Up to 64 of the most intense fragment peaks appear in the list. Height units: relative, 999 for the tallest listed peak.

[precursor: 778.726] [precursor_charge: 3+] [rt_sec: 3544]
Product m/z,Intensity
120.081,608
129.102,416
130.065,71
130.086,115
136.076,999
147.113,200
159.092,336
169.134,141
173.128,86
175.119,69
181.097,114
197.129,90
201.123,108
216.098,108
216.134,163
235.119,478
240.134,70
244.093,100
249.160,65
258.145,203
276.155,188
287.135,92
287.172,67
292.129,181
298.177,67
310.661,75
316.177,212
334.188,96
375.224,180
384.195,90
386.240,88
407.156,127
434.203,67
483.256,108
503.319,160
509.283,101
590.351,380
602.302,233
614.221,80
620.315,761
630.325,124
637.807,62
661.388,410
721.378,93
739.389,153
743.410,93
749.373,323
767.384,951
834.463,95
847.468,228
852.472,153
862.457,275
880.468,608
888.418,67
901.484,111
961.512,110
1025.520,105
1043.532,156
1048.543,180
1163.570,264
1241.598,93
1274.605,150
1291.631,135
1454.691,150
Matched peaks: 120.081 = immonium F, 129.102 = y1-H2O, 130.086 = y1-NH3, 136.076 = immonium Y, 147.113 = y1, 159.092 = immonium W, 169.134 = internal-PV-CO, 173.128 = internal-VT-CO, 197.129 = internal-PV, 201.123 = internal-VT, 216.098 = internal-QD-CO, 216.134 = internal-SK, 235.119 = b2, 244.093 = internal-QD, 258.145 = y2-H2O, 276.155 = y2, 287.135 = internal-TGQ, 287.172 = internal-ASK, 292.129 = internal-YQ, 298.177 = internal-PVT, 310.661 = b6 2+, 316.177 = b3-H2O, 334.188 = b3, 375.224 = y3, 384.195 = b7 2+, 386.240 = internal-ASKV, 407.156 = internal-YQD, 434.203 = internal-TGQF, 483.256 = internal-PVTGQ, 503.319 = y4, 590.351 = y5, 602.302 = b6-H2O, 620.315 = b6, 630.325 = internal-PVTGQF, 637.807 = y11-NH3 2+, 661.388 = y6, 739.389 = a7, 749.373 = b7-H2O, 767.384 = b7, 847.468 = y7, 852.472 = a8, 862.457 = b8-H2O, 880.468 = b8, 961.512 = y8, 1025.520 = b9-H2O, 1043.532 = b9, 1048.543 = y9, 1163.570 = y10, 1274.605 = y11-NH3, 1291.631 = y11, 1454.691 = y12
Potential peptides: {"HPVTGQFLYQDSNWASKVEK": 0.99}
PTMs: none
Chemical formula: C106H156N28O32
Intensity explained: 91%
Bond coverage: 16 of 19
Species: Homo sapiens
Residues whose order the peaks leave open: H1-P2, T4-Q6

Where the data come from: The sample originates from Homo sapiens. Sample conditions: clinical group: histologically normal; time: fetal; material: liver; extract: basic reversed-phase peptide fractionation; method: basic reversed-phase fractionation, LTQ Orbitrap Elite; fraction: 34. Protein cleavage by trypsin. Fragmentation used: HCD.